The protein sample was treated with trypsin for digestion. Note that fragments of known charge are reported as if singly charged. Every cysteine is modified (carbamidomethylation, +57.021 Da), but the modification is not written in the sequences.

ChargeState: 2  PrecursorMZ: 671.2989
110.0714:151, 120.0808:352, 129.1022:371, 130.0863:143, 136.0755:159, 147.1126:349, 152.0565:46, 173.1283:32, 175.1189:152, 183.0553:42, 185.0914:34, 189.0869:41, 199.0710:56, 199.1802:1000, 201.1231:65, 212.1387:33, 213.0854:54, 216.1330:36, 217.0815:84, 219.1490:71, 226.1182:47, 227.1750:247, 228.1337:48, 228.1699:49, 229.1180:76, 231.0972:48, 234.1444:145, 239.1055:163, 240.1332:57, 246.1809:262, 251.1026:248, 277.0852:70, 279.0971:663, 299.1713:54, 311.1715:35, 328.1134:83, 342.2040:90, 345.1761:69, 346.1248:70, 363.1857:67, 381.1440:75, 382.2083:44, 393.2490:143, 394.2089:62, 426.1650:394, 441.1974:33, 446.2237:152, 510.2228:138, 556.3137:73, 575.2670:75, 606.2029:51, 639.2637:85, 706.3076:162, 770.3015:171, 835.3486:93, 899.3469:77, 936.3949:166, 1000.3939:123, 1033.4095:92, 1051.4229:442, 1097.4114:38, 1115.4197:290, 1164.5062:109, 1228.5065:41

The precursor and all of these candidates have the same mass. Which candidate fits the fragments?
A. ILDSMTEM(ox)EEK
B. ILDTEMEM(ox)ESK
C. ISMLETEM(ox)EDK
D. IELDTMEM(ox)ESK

B
Matching the b and y ions to the spectrum gives 6 for A, 12 for B, 3 for C and 7 for D.

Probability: 0.99
Annotated peaks:
199.1802 a2
1051.4229 y9-CH4SO
129.1022 y1-H2O
147.1126 y1
1115.4197 y9
227.1750 b2
770.3015 y6
936.3949 y8-CH4SO
706.3076 y6-CH4SO
446.2237 y4-CH4SO
234.1444 y2
130.0863 y1-NH3
510.2228 y4
1000.3939 y8
1164.5062 y10-CH4SO
835.3486 y7-CH4SO
342.2040 b3
639.2637 y5
328.1134 internal DTE-H2O
899.3469 y7
575.2670 y5-CH4SO
346.1248 internal DTE
345.1761 y3-H2O
363.1857 y3
1228.5065 y10
1097.4114 y9-H2O
216.1330 y2-H2O